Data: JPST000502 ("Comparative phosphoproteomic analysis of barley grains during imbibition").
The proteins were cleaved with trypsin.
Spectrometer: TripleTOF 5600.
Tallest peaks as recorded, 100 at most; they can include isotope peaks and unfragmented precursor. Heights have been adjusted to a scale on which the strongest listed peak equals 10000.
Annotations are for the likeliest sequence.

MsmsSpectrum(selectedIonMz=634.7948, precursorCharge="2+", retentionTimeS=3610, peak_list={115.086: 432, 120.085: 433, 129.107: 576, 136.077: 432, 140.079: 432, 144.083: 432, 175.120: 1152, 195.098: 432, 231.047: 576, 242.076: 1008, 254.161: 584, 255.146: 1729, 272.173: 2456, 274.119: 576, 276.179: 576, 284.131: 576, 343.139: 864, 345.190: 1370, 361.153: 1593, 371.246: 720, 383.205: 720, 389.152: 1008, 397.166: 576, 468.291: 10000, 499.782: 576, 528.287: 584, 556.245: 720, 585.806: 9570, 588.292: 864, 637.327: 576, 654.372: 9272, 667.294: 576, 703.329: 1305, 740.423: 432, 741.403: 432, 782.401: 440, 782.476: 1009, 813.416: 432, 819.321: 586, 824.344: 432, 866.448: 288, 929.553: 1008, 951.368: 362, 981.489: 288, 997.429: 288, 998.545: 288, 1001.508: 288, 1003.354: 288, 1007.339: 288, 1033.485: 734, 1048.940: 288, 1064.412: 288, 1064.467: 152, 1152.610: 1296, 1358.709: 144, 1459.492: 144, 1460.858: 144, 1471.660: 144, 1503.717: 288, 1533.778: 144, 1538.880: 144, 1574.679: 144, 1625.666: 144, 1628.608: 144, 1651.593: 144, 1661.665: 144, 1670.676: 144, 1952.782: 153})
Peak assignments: 175.120 y1; 242.076 b3-98; 254.161 y2-18; 255.146 y2-17; 272.173 y2; 371.246 y3; 389.152 b4-98; 468.291 y4; 499.782 y8-98^2; 528.287 y9-98^2; 585.806 prec-98^2; 654.372 y5; 703.329 b6-98; 782.476 y6; 929.553 y7; 997.429 b8; 998.545 y8-98
Ranking:
#1 DGS[Phospho]FKWPVPR (0.99)
PTMs: phosphorylation on S3; Bonds covered: 7 of 9; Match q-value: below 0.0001; Neutral mass: 1267.575 Da